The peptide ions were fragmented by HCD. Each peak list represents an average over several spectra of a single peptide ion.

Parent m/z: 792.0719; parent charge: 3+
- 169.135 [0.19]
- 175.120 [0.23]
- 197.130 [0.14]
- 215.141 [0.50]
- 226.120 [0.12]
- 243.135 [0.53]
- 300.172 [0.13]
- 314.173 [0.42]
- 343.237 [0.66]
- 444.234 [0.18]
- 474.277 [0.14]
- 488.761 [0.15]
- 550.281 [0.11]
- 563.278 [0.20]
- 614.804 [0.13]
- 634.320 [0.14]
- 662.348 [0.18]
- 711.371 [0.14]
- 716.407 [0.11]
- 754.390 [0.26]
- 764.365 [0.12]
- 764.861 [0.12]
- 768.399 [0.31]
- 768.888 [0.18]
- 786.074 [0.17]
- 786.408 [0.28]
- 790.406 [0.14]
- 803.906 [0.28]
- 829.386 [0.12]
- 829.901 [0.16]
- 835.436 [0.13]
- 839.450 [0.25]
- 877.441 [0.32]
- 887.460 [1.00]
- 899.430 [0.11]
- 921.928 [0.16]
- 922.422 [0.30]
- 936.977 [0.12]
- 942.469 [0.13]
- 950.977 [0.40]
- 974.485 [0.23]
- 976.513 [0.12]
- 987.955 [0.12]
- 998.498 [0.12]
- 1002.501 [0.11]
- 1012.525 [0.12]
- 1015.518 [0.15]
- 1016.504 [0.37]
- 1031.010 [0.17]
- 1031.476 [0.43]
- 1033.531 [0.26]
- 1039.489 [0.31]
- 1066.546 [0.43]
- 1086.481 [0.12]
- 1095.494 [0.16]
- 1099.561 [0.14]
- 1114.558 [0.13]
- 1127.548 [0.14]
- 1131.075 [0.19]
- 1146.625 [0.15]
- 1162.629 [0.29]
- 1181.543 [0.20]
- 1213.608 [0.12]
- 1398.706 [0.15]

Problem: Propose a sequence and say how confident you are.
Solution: IEALYDREHTLGHAFFMPVK
Confidence in the match: firm, 99%

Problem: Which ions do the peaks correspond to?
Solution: 169.135 -> internal-PV-CO; 197.130 -> internal-PV; 215.141 -> a2; 243.135 -> b2; 314.173 -> b3; 343.237 -> y3; 474.277 -> y4; 488.761 -> y8++; 614.804 -> b10++; 662.348 -> b11-H2O++; 711.371 -> y18+++; 754.390 -> y19+++; 786.074 -> precursor-H2O+++; 786.408 -> precursor-NH3+++; 803.906 -> b14++; 835.436 -> y14++; 839.450 -> y7; 877.441 -> b15++; 942.469 -> b16-NH3++; 950.977 -> b16++; 974.485 -> y16++; 976.513 -> y8; 1016.504 -> b17++; 1033.531 -> y9; 1066.546 -> y18++; 1099.561 -> a9; 1114.558 -> b19++; 1127.548 -> b9; 1131.075 -> y19++; 1146.625 -> y10; 1398.706 -> b12